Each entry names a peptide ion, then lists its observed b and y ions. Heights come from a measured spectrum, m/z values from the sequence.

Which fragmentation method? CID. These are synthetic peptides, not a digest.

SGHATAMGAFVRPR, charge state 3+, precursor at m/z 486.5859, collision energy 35
145.061 1 b2
175.119 1 y1
177.082 1 b4^2+
263.124 1 b6^2+
264.174 10 y4^2+
272.172 2 y2
282.120 12 b3
328.645 1 b7^2+
337.708 1 y5^2+
353.157 9 b4
357.155 1 b8^2+
373.227 1 y6^2+
392.674 1 b9^2+
401.738 3 y7^2+
428.273 2 y3
454.204 3 b5
466.208 2 b10^2+
467.258 8 y8^2+
502.777 14 y9^2+
525.242 1 b6
527.341 1 y4
553.300 42 y10^2+
588.819 100 y11^2+
656.282 1 b7
657.348 5 y12^2+
674.410 1 y5
685.859 1 y13^2+
713.304 1 b8
745.447 2 y6
784.341 1 b9
802.468 1 y7
931.409 1 b10
1004.546 1 y9

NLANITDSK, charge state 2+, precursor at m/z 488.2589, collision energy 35
147.113 1 y1
228.134 32 b2
234.145 6 y2
282.155 1 y5^2+
299.171 12 b3
339.177 1 y6^2+
349.172 4 y3
374.695 1 y7^2+
413.214 4 b4
431.237 4 y8^2+
450.219 12 y4
526.298 6 b5
563.304 5 y5
627.346 3 b6
677.346 27 y6
742.373 6 b7
748.384 100 y7
829.405 1 b8
861.468 1 y8

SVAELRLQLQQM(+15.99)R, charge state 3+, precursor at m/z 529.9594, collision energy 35
161.581 1 y2^2+
175.119 1 y1
187.108 7 b2
258.145 1 b3
289.639 1 y4^2+
322.154 1 y2
328.690 1 b6^2+
346.181 1 y5^2+
385.232 1 b7^2+
387.187 2 b4
410.211 1 y6^2+
449.261 3 b8^2+
450.213 1 y3
466.753 1 y7^2+
500.271 1 b5
505.803 2 b9^2+
544.803 4 y8^2+
569.833 1 b10^2+
578.271 2 y4
601.345 9 y9^2+
633.862 1 b11^2+
656.373 1 b6
665.867 11 y10^2+
691.356 2 y5
701.385 100 y11^2+
707.380 1 b12^2+
750.919 1 y12^2+
769.457 1 b7
819.414 1 y6
897.515 1 b8
932.498 1 y7
1010.599 1 b9
1138.658 1 b10

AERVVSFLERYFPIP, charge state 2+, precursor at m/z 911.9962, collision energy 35
326.207 3 y3
357.188 8 b3
395.216 1 b7^2+
451.758 1 b8^2+
456.257 3 b4
461.245 1 y7^2+
473.276 2 y4
516.280 1 b9^2+
555.325 8 b5
591.321 1 y9^2+
594.330 14 b10^2+
636.339 3 y5
642.357 8 b6
675.862 18 b11^2+
684.372 1 y11^2+
749.396 23 b12^2+
789.425 18 b7
792.440 40 y6
797.922 13 b13^2+
811.956 100 y13^2+
854.464 97 b14^2+
876.478 5 y14^2+
902.509 19 b8
921.483 2 y7
1031.552 38 b9
1034.567 9 y8
1181.635 7 y9
1187.653 2 b10
1268.667 16 y10
1350.716 2 b11
1367.736 13 y11
1466.804 24 y12
1497.785 2 b12
1594.838 1 b13

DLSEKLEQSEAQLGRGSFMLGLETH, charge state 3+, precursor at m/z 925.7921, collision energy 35
257.124 1 y2
287.148 1 b5^2+
316.150 2 b3
335.182 1 y6^2+
386.167 5 y3
408.211 1 b7^2+
445.193 5 b4
472.240 4 b8^2+
474.236 1 y8^2+
499.251 4 y4
517.752 1 y9^2+
546.263 1 y10^2+
556.273 20 y5
573.288 4 b5
580.278 1 b10^2+
615.796 3 b11^2+
624.314 3 y11^2+
652.824 10 y12^2+
669.357 19 y6
686.372 20 b6
709.366 9 y13^2+
736.367 5 b13^2+
764.878 30 b14^2+
773.396 7 y14^2+
800.397 14 y7
808.914 13 y15^2+
815.415 23 b7
842.929 9 b15^2+
871.439 3 b16^2+
873.436 21 y16^2+
914.955 21 b17^2+
916.952 15 y17^2+
943.473 5 b8
947.466 5 y8
980.981 31 y18^2+
988.490 11 b18^2+
1030.505 5 b9
1034.498 4 y9
1091.519 8 y10
1102.044 100 y20^2+
1110.552 23 b20^2+
1139.063 20 b21^2+
1159.548 6 b10
1230.585 13 b11
1230.613 13 y22^2+
1247.620 5 y11
1274.129 6 y23^2+
1304.642 8 y12
1330.671 1 y24^2+
1358.643 4 b12
1417.726 2 y13
1471.728 5 b13
1528.749 1 b14
1545.784 1 y14
1616.821 1 y15
1684.850 1 b15
1741.871 1 b16
1745.864 1 y16
1828.904 1 b17
1832.896 1 y17
1960.955 1 y18
1975.972 1 b18

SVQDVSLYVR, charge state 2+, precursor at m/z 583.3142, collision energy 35
175.119 3 y1
187.108 4 b2
274.187 8 y2
315.166 6 b3
319.187 1 y5^2+
368.721 1 y6^2+
426.235 1 y7^2+
430.193 6 b4
437.251 22 y3
490.264 100 y8^2+
529.262 31 b5
539.798 1 y9^2+
550.335 14 y4
616.294 7 b6
637.367 63 y5
729.378 5 b7
736.435 7 y6
851.462 27 y7
892.441 7 b8
979.521 26 y8
991.509 8 b9
1078.589 1 y9

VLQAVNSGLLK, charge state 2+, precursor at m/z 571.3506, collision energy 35
213.160 23 b2
259.171 1 y5^2+
260.197 10 y2
316.192 1 y6^2+
341.218 38 b3
365.727 3 y7^2+
373.281 5 y3
401.245 1 y8^2+
412.255 27 b4
430.302 12 y4
465.274 100 y9^2+
511.324 30 b5
517.334 20 y5
521.816 26 y10^2+
625.367 7 b6
631.377 67 y6
712.399 6 b7
730.446 55 y7
769.420 2 b8
801.483 95 y8
882.504 9 b9
929.541 63 y9
995.588 13 b10
1042.625 1 y10

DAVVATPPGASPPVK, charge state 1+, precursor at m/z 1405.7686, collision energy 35
440.287 12 y4
456.245 1 b5
527.319 6 y5
557.293 1 b6
598.356 1 y6
654.346 1 b7
655.377 4 y7
751.398 1 b8
752.430 6 y8
808.420 1 b9
849.483 100 y9
879.457 2 b10
950.531 15 y10
966.489 4 b11
1021.568 8 y11
1063.542 1 b12
1120.636 6 y12
1160.595 1 b13
1219.704 3 y13
1259.663 3 b14
1290.742 26 y14

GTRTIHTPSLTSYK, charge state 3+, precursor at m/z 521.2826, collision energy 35
147.113 1 y1
158.092 1 b3^2+
199.108 1 y3^2+
333.688 25 b6^2+
384.212 100 b7^2+
397.208 2 y3
398.216 45 y7^2+
416.225 1 b4
432.738 1 b8^2+
448.740 15 y8^2+
476.254 1 b9^2+
517.269 2 y9^2+
529.309 3 b5
532.796 1 b10^2+
573.811 1 y10^2+
583.320 1 b11^2+
611.340 2 y5
624.335 1 y11^2+
666.368 12 b6
698.372 5 y6
708.367 9 b13^2+
752.910 2 y13^2+
767.416 16 b7
795.425 73 y7
896.472 7 y8
1033.531 1 y9

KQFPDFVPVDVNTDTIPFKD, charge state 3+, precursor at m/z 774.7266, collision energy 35
251.145 1 b4^2+
257.161 1 b2
262.140 4 y2
310.176 1 y5^2+
382.192 1 b6^2+
404.229 1 b3
409.208 2 y3
418.213 1 y7^2+
431.727 1 b7^2+
480.253 1 b8^2+
501.282 1 b4
506.261 64 y4
529.787 1 b9^2+
575.293 1 y10^2+
587.301 2 b10^2+
616.309 1 b5
619.345 2 y5
636.835 4 b11^2+
682.341 1 y12^2+
693.856 2 b12^2+
720.393 2 y6
730.867 19 y13^2+
744.380 5 b13^2+
763.377 4 b6
780.401 1 y14^2+
801.894 2 b14^2+
835.420 4 y7
852.417 5 b15^2+
862.446 16 b7
908.959 100 b16^2+
911.449 2 y16^2+
936.467 2 y8
957.486 2 b17^2+
959.499 3 b8
959.975 3 y17^2+
1031.020 13 b18^2+
1033.510 1 y18^2+
1050.510 3 y9
1058.567 1 b9
1095.068 1 b19^2+
1097.539 1 y19^2+
1149.579 1 y10
1173.594 3 b10
1264.606 1 y11
1272.662 1 b11
1363.674 1 y12
1386.705 1 b12
1460.727 1 y13
1559.795 1 y14
1602.780 1 b14

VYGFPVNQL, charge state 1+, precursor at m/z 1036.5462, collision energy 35
320.160 1 b3
374.203 4 y3
467.229 2 b4
473.272 1 y4
564.282 5 b5
570.325 100 y5
663.350 13 b6
717.393 9 y6
774.414 14 y7
777.393 9 b7
905.452 25 b8
937.478 3 y8

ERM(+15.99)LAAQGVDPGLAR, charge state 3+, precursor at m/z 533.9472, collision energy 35
175.119 6 y1
180.124 1 y3^2+
217.097 1 b3^2+
246.156 12 y2
257.161 26 y5^2+
286.151 2 b2
309.157 2 b5^2+
314.674 15 y6^2+
344.676 9 b6^2+
359.240 6 y3
364.208 6 y7^2+
392.719 12 y8^2+
408.705 49 b7^2+
416.262 9 y4
433.186 4 b3
437.216 32 b8^2+
456.749 19 y9^2+
486.750 66 b9^2+
492.267 15 y10^2+
513.314 80 y5
527.786 6 y11^2+
544.264 42 b10^2+
546.270 7 b4
584.328 1 y12^2+
592.790 2 b11^2+
617.308 16 b5
621.301 3 b12^2+
628.341 100 y6
657.845 4 y13^2+
677.843 30 b13^2+
688.345 20 b6
713.361 5 b14^2+
727.410 18 y7
784.431 52 y8
816.403 14 b7
873.425 7 b8
912.490 3 y9
972.493 3 b9
983.527 1 y10
1087.520 5 b10

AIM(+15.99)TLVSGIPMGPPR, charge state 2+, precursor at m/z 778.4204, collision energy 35
272.172 5 y2
332.164 2 b3
369.224 5 y3
384.215 1 y7^2+
426.246 8 y4
433.212 2 b4
456.242 1 y9^2+
546.296 9 b5
557.286 2 y5
562.318 2 y11^2+
645.364 12 b6
654.339 100 y6
686.360 7 y13^2+
732.396 29 b7
767.423 9 y7
789.417 11 b8
824.445 20 y8
902.502 77 b9
911.477 20 y9
999.554 1 b10
1010.545 29 y10
1123.629 2 y11
1130.595 8 b11
1187.616 7 b12
1224.677 2 y12
1284.669 1 b13
1371.712 1 y13
1381.722 1 b14